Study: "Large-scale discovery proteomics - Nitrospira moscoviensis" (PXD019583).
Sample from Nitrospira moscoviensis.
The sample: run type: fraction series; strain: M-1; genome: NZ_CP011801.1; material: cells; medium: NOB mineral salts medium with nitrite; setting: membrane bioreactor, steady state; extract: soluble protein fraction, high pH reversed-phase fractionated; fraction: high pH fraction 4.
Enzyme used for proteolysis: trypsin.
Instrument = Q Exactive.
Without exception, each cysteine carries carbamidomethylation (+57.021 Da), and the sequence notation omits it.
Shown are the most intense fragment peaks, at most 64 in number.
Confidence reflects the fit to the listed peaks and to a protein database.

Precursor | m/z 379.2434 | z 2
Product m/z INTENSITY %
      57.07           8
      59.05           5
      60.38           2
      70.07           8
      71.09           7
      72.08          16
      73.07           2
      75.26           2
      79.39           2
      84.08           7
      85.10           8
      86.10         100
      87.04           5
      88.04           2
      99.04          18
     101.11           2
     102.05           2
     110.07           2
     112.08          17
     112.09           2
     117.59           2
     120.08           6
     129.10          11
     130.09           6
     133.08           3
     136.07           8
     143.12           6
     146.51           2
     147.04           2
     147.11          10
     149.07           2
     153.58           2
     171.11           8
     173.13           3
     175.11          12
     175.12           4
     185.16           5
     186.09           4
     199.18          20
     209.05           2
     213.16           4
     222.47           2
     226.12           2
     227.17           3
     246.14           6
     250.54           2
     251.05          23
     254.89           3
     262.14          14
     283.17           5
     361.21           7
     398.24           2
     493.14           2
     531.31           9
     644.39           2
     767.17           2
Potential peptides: {"LLGIVDK": "98%"}
Modified residues: none | Error: -3.0 ppm | Share of listed intensity explained: 55% | Backbone bonds with an ion: 5 of 6 | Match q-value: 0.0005 | Source protein: Cell division protein FtsZ (ftsZ, A0A0K2G883) | Protein positions: 169-175 | Protein's organism: Nitrospira moscoviensis
Peaks accounted for: 86.10 immonium L/I, 199.18 a2, 72.08 immonium V, 262.14 y2, 129.10 y1-H2O, 147.11 y1, 531.31 y5, 171.11 internal-LG, 84.08 immonium K-NH3, 361.21 y3, 130.09 y1-NH3, 143.12 internal-LG-CO, 185.16 internal-IV-CO, 213.16 internal-IV, 227.17 b2, 88.04 immonium D, 644.39 y6, 101.11 immonium K